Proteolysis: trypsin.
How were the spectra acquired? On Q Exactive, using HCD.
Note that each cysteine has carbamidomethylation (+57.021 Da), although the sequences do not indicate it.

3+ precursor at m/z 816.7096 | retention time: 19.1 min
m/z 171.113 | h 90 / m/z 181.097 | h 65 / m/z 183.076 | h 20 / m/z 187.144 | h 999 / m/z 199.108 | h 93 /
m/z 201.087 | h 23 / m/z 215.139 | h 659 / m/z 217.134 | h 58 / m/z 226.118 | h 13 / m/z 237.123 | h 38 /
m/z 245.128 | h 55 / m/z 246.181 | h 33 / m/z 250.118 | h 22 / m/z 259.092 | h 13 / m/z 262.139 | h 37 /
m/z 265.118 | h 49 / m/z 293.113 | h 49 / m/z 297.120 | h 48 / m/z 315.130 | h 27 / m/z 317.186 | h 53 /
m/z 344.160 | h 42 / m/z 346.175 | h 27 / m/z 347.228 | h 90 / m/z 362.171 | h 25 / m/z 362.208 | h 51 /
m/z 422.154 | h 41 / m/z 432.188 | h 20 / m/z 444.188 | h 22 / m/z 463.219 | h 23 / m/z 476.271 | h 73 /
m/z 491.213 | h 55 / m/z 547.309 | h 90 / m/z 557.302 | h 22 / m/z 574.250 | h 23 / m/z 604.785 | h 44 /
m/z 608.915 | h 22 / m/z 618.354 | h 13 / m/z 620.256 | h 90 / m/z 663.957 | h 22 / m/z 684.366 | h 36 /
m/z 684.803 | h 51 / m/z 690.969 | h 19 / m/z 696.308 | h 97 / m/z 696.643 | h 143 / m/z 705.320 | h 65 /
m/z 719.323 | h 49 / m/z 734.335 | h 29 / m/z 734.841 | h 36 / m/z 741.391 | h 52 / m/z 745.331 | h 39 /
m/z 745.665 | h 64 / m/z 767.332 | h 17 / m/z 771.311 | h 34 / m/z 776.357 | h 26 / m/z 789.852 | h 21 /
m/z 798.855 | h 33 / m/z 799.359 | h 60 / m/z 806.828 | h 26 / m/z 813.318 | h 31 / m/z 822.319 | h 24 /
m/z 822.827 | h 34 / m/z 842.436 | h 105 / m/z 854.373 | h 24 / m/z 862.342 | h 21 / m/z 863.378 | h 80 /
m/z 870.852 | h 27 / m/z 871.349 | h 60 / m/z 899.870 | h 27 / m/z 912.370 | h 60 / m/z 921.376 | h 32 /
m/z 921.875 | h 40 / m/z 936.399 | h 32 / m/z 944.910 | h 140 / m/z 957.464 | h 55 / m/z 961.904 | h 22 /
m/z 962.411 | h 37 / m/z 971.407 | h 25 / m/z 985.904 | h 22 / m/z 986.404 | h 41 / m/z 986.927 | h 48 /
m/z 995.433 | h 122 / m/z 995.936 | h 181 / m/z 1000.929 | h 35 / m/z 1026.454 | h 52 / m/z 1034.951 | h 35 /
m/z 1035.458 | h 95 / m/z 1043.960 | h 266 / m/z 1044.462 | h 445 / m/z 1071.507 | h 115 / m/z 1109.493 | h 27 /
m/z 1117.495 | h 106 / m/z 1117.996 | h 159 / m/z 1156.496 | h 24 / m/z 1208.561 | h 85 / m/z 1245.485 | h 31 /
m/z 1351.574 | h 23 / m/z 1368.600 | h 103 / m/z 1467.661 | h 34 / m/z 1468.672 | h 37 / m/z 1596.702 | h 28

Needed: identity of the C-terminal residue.
Lysine (K)

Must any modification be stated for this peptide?
The answer is yes: deamidation on N13.

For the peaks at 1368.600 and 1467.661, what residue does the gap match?
With a residue mass of 99.068, valine (V) matches the gap of 99.061.

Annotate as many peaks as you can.
246.181 is y2 | 347.228 is y3 | 476.271 is y4 | 547.309 is y5 | 684.366 is y6 | 741.391 is y7 | 842.436 is y8 | 957.464 is y9 | 1071.507 is y10 | 1208.561 is y11 | 604.785 is y11++ | 1368.600 is y12 | 684.803 is y12++ | 1467.661 is y13 | 734.335 is y13++ | 1596.702 is y14 | 798.855 is y14++ | 863.378 is y15++ | 944.910 is y16++ | 995.433 is y17++ | 1043.960 is y18++ | 696.308 is y18+++ | 1117.495 is y19++ | 745.331 is y19+++ | 215.139 is b2 | 362.208 is b3 | 854.373 is b14++ | 986.927 is b17++ | 1351.574 is y12-NH3 | 789.852 is y14-H2O++ | 936.399 is y16-NH3++ | 1034.951 is y18-H2O++ | 187.144 is a2 | 171.113 is internal PT-CO | 181.097 is internal PT-H2O | 183.076 is internal AE-H2O | 199.108 is internal PT | 201.087 is internal AE | 217.134 is internal FP-CO | 237.123 is internal TY-CO | 245.128 is internal FP | 259.092 is internal EE | 265.118 is internal TY | 293.113 is internal YE | 344.160 is internal PTY-H2O | 346.175 is internal FPT | 362.171 is internal PTY | 422.154 is internal YEE | 491.213 is internal PTYE | 620.256 is internal PTYEE | 719.323 is internal PTYEEV | 696.643 is y18+++ isotope | 734.841 is y13++ isotope | 745.665 is y19+++ isotope | 799.359 is y14++ isotope | 995.936 is y17++ isotope | 1044.462 is y18++ isotope | 1117.996 is y19++ isotope | 1468.672 is y13 isotope

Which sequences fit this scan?
1. TLFPTYEEVCHNN[Deamidated]TGHAETVK | 95%